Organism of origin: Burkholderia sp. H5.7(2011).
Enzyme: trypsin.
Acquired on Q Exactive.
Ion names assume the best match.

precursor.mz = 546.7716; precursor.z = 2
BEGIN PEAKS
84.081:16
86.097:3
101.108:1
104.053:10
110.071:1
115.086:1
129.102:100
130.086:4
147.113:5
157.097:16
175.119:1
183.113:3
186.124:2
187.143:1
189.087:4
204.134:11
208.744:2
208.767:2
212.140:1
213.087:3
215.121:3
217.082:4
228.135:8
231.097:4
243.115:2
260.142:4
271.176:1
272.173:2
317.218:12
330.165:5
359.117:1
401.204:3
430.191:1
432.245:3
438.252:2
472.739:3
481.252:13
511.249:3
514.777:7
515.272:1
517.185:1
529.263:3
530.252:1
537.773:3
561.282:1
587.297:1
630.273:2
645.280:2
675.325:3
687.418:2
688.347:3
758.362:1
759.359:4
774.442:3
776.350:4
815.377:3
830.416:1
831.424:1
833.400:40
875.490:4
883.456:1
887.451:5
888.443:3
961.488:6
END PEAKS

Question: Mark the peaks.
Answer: y1 +K (147.113) | y2 +G (204.134) | y3 +L (317.218) | y4 +D (432.245) | y5 +E (561.282) | y6 +N (675.325) | y8 +GT (833.400) | y9 +K (961.488) | y9++ (481.252) | b2 +MK (260.142) | y1-H2O (129.102) | y1-NH3 (130.086) | y2-H2O (186.124) | y7-H2O (758.362) | y7-NH3 (759.359) | y8-H2O (815.377) | y9-NH3++ (472.739) | b2-NH3 (243.115) | precursor-H2O++ (537.773) | internal NED (359.117) | K-NH3 immonium (84.081) | L/I immonium (86.097) | K immonium (101.108) | M immonium (104.053)

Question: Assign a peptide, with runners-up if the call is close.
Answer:
#1 MKGTNEDLGK 0.99